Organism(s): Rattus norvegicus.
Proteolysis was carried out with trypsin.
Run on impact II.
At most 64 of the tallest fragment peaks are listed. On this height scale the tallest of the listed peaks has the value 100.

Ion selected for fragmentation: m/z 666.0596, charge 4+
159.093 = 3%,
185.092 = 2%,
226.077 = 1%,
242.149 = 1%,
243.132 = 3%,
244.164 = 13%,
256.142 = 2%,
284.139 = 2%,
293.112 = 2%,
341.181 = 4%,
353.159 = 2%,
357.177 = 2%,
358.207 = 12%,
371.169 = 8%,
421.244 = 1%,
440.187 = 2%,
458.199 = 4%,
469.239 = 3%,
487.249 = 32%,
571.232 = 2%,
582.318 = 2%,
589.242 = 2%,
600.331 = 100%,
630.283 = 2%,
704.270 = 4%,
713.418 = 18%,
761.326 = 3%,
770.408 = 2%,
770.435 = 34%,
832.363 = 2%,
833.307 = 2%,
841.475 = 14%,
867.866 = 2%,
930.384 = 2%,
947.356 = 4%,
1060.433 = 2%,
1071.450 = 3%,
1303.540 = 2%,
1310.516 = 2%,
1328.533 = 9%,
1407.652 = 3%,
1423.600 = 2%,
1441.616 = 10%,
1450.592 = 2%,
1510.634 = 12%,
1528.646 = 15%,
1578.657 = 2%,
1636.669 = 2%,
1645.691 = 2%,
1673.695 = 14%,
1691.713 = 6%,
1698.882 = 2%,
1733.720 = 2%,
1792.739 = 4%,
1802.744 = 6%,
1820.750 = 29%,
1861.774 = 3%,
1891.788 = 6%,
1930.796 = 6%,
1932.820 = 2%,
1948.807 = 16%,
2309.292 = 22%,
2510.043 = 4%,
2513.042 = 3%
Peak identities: 244.164 [y2 +PK], 358.207 [y3 +N], 487.249 [y4 +E], 600.331 [y5 +L], 713.418 [y6 +I], 770.435 [y7 +G], 841.475 [y8 +A], 421.244 [y8²⁺], 185.092 [b2 +SP], 371.169 [b3 +W], 458.199 [b4 +S], 589.242 [b5 +M], 704.270 [b6 +D], 833.307 [b7 +E], 947.356 [b8 +N], 1060.433 [b9 +L], 1328.533 [b11 +MH], 1441.616 [b12 +I], 1528.646 [b13 +S], 1691.713 [b14 +Y], 1820.750 [b15 +E], 1891.788 [b16 +A], 1948.807 [b17 +G], 341.181 [y3-NH3], 469.239 [y4-H2O], 582.318 [y5-H2O], 353.159 [b3-H2O], 440.187 [b4-H2O], 571.232 [b5-H2O], 1310.516 [b11-H2O], 1423.600 [b12-H2O], 1510.634 [b13-H2O], 1673.695 [b14-H2O], 1802.744 [b15-H2O], 1930.796 [b17-H2O], 242.149 [int. AGI], 243.132 [int. LE], 256.142 [int. PW-CO], 284.139 [int. PW], 293.112 [int. YE], 357.177 [int. ENL], 159.093 [imm W]
Leading candidate: SPWSMDENLMHISYEAGILENPK (confident, 99%)
Formula: C117H177N29O38S2
Mass error: -5.9 ppm
Cleavages seen: 19 of 22
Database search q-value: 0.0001
Species: Rattus norvegicus